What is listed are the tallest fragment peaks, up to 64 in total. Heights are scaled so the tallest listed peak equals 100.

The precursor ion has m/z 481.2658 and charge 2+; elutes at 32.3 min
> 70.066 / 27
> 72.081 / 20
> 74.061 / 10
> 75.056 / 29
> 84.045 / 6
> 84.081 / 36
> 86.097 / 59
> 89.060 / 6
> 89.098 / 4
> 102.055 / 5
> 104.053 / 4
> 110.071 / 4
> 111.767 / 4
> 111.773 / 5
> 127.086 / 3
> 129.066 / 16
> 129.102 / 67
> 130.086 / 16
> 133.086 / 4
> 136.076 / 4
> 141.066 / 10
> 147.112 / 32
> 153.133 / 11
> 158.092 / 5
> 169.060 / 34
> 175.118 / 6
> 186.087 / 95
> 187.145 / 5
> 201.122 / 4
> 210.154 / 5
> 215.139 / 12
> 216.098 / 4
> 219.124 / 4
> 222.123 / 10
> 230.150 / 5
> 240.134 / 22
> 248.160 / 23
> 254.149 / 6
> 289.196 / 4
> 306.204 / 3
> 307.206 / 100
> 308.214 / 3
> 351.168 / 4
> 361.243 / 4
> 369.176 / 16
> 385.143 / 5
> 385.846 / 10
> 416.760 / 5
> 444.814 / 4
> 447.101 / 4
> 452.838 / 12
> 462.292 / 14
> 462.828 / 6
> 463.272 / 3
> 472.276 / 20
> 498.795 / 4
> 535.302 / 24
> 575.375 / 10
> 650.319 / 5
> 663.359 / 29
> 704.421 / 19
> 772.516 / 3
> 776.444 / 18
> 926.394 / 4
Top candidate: GQIGAPMPGK(+6.02) (0.99)
Modified residues: a heavy SILAC label on K10; Precursor error: +1.3 ppm; Residues whose order the peaks leave open: G1-Q2, G4-A5, P6-M7
Ion assignments: 153.133 (y1), 210.154 (y2), 307.206 (y3), 535.302 (y5), 663.359 (y7), 776.444 (y8), 186.087 (b2), 289.196 (y3-H2O), 169.060 (b2-NH3), 158.092 (a2), 129.066 (internal GA), 70.066 (immonium P), 84.045 (immonium Q-NH3), 86.097 (immonium L/I), 104.053 (immonium M)

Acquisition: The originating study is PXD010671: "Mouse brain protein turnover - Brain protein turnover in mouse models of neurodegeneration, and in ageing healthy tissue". Sample organism: Mus musculus. The study combines metabolic labelling of live mice with heavy lysine (K6) and proteomic profiling to measure protein turnover and abundance in brain and spinal cord. Mouse models of neurodegeneration (TgCRND8, App NL-F knockin, SOD1-G93A) at presymptomatic and symptomatic ages are compared with age-matched wild-type mice, and ageing wild-type mice are also compared. Mice fed 13C6-lysine diet for 6-8 days; tissue fractionated, proteins detergent-extracted, SDS-PAGE, 16 gel slices in-gel trypsin digested; nanoLC C18 120 min gradient, Q Exactive Plus DDA HCD; SILAM turnover and label-free quantification in MaxQuant. The sample: medium: heavy lysine (13C6-lysine) diet. For digestion, trypsin was used. The data were collected using HCD fragmentation.